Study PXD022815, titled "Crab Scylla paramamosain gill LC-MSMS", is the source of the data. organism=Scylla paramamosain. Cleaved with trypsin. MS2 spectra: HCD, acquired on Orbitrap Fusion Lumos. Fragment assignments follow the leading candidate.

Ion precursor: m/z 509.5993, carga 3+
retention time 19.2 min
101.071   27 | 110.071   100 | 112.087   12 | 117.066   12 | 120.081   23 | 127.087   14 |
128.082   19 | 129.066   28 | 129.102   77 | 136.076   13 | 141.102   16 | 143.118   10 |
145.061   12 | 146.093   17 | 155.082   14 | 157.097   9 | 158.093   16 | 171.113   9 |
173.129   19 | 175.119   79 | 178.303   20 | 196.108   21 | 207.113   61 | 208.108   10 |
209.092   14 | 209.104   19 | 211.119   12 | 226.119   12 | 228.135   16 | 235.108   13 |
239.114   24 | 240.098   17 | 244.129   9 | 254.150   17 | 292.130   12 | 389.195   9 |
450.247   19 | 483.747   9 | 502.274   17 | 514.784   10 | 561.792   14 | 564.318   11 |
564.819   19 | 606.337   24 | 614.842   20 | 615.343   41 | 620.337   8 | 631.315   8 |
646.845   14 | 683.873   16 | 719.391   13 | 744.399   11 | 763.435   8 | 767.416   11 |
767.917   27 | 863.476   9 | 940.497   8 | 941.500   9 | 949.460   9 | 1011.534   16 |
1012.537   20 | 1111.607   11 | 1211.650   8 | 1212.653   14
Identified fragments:
110.071: H immonium
112.087: R-NH3 immonium
120.081: F immonium
158.093: y1-NH3
175.119: y1
207.113: a2
228.135: int GLG
235.108: b2
292.130: b3
483.747: b11(2+)
561.792: y11(2+)
646.845: y13(2+)
949.460: y9-NH3
Match: SFGLGVGGPGHTERR, highly likely
Modified residues: none
Theoretical neutral mass: 1525.7750 Da
Explained intensity: 31%
Neutral mass: 1525.776 Da
Another precursor seems to contribute: SGVQQPAHTVAGRLEQAQR (4+, m/z 509.02): b2 145.061, b3 244.129, y4 502.274, y5 631.315, y6 744.399